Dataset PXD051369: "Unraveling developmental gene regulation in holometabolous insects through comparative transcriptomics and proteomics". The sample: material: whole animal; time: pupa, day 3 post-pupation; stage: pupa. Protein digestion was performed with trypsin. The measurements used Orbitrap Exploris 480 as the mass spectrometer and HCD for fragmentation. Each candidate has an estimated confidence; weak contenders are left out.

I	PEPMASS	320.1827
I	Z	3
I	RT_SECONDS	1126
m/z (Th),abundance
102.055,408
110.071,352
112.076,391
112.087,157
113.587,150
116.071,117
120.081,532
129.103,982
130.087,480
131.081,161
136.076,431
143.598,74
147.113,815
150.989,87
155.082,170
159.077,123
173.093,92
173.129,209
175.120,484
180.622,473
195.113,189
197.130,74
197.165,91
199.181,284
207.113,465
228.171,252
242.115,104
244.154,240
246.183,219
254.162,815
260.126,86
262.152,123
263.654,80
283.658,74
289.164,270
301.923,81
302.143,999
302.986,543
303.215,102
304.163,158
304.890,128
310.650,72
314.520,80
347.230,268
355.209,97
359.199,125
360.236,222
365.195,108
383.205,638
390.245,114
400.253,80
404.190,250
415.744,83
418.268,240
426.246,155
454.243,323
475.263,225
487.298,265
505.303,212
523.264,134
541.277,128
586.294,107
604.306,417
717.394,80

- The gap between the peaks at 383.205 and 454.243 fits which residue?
  Observed difference: 71.038. Matching residue: alanine (A). Residue mass: 71.037.

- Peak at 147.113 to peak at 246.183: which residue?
  The residue mass of valine (V) is 99.068, which matches the gap of 99.070.

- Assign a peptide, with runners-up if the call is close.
  #1 RPEASATVK (high)

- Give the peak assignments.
  102.06 is imm. E; 112.09 is imm. R-17; 129.10 is y1-18; 130.09 is y1-17; 147.11 is y1; 228.17 is y2-18; 242.12 is internal-SAT-18; 246.18 is y2; 254.16 is b2; 260.13 is internal-SAT; 347.23 is y3; 355.21 is a3; 365.20 is b3-18; 383.21 is b3; 400.25 is y4-18; 418.27 is y4; 426.25 is a4; 454.24 is b4; 505.30 is y5; 523.26 is b5-18; 541.28 is b5

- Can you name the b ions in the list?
  b2, b3, b4 and b5.

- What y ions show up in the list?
  y1, y2, y3, y4 and y5.

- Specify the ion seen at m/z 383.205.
  m/z: 383.205 | Ion: b3 | Description: the first 3 residues (RPE), charge 1+

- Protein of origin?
  Heterogeneous nuclear ribonucleoprotein A1 (100101226, Q1HPT3), residues 100 to 108.